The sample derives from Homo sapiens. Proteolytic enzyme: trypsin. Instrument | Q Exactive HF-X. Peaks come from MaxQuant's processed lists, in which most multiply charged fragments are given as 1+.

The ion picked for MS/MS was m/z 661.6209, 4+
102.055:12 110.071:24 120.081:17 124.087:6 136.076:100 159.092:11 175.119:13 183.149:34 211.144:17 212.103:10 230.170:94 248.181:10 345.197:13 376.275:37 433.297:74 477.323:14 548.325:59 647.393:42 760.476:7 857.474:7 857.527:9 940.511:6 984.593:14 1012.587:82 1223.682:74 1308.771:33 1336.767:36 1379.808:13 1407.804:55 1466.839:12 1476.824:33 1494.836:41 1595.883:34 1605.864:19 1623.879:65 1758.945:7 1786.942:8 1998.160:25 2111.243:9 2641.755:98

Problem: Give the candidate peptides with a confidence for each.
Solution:
#1 (tmt)-DFYK(tmt)PNLASEYPIVDGK(tmt) - 0.99

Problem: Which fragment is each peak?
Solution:
  376.275 y1 +K(tmt)
  433.297 y2 +G
  548.325 y3 +D
  647.393 y4 +V
  760.476 y5 +I
  857.527 y6 +P
  345.197 b1 +(tmt)-D
  1012.587 b4 +FYK(tmt)
  1223.682 b6 +PN
  1336.767 b7 +L
  1407.804 b8 +A
  1494.836 b9 +S
  1623.879 b10 +E
  1786.942 b11 +Y
  1476.824 b9-H2O
  1605.864 b10-H2O
  984.593 a4
  1308.771 a7
  1379.808 a8
  1466.839 a9
  1595.883 a10
  1758.945 a11
  183.149 internal-PI-CO
  211.144 internal-PI
  212.103 internal-PN
  102.055 imm E
  120.081 imm F
  136.076 imm Y
  230.170 tag ion

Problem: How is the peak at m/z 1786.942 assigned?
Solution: m/z: 1786.942 | Ion: b11 | Description: the first 11 residues (DFYKPNLASEY), charge 1+

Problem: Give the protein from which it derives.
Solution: Hydroxymethylglutaryl-CoA synthase, mitochondrial (HMGCS2, P54868), residues 240 to 256.

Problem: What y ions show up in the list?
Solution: y1, y2, y3, y4, y5 and y6.

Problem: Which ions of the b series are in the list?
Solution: b1, b4, b6, b7, b8, b9, b10 and b11.